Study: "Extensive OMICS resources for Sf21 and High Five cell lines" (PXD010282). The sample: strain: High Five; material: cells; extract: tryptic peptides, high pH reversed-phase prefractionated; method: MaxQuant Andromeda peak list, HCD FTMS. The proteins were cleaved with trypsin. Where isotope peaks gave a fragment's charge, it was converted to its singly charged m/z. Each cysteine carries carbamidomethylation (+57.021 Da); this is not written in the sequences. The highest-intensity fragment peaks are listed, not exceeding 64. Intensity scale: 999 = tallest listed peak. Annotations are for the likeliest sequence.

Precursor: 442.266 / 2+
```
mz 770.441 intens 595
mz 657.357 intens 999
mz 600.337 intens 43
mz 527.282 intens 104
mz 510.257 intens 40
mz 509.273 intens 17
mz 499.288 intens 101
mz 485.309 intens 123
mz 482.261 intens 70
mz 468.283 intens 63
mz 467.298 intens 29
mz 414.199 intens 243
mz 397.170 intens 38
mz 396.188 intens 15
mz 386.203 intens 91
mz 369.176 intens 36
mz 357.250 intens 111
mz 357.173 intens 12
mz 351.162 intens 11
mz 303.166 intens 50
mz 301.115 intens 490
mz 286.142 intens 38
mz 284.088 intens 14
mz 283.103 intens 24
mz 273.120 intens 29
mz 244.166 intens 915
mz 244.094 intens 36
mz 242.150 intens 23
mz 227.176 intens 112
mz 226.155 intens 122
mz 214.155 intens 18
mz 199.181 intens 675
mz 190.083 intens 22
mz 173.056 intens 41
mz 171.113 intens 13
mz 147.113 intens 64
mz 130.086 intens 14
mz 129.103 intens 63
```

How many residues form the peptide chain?
8 residues in total.

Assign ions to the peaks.
147.113: y1
244.166: y2
357.250: y3
485.309: y4
600.337: y5
657.357: y6
770.441: y7
227.176: b2
527.282: b5
129.103: y1-H2O
130.086: y1-NH3
226.155: y2-H2O
467.298: y4-H2O
468.283: y4-NH3
509.273: b5-H2O
510.257: b5-NH3
199.181: a2
499.288: a5
171.113: int. LG
173.056: int. GD
214.155: int. QL-CO
242.150: int. QL
244.094: int. DQ
286.142: int. LGD
301.115: int. GDQ
414.199: int. LGDQ

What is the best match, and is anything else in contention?
ILGDQLPK
Est. probability: 99%

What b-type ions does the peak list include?
b2 and b5.

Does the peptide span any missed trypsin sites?
No.